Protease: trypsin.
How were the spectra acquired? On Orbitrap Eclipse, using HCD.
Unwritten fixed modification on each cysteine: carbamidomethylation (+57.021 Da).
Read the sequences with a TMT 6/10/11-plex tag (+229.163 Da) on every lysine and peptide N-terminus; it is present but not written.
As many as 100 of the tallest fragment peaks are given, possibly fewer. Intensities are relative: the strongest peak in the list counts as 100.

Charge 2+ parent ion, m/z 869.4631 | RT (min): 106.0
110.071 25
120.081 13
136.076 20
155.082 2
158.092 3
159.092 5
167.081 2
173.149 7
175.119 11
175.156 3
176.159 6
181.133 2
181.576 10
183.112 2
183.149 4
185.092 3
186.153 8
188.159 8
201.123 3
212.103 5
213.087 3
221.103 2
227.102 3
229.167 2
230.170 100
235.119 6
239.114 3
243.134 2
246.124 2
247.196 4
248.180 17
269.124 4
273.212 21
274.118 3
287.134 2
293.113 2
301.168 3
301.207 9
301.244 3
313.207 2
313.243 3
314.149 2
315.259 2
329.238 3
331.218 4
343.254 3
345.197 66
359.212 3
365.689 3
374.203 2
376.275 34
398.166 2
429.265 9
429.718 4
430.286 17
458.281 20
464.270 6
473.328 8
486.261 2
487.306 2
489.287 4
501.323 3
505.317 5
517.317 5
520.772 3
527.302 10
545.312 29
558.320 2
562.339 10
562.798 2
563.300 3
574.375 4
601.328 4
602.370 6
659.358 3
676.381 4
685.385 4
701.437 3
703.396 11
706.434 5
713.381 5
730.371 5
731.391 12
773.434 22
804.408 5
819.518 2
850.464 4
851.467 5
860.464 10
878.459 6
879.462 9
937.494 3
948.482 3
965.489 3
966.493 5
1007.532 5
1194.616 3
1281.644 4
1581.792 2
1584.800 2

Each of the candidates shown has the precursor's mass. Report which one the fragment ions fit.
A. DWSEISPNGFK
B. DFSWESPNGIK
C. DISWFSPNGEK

DISWFSPNGEK, choice C.

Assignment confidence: 99%
Peak identities:
- 230.170: tag ion
- 345.197: b1
- 376.275: y1
- 545.312: b3
- 773.434: y5
- 458.281: b2
- 430.286: a2
- 120.081: imm(F)
- 731.391: b4
- 703.396: a4
- 860.464: y6
- 527.302: b3-H2O
- 562.339: y3
- 878.459: b5
- 517.317: a3
- 505.317: y2
- 713.381: b4-H2O
- 159.092: imm(W)
- 1007.532: y7
- 850.464: a5
- 676.381: y4
- 269.124: int(PNG)
- 965.489: b6
- 659.358: y4-NH3
- 937.494: a6
- 398.166: int(PNGE)
- 487.306: y2-H2O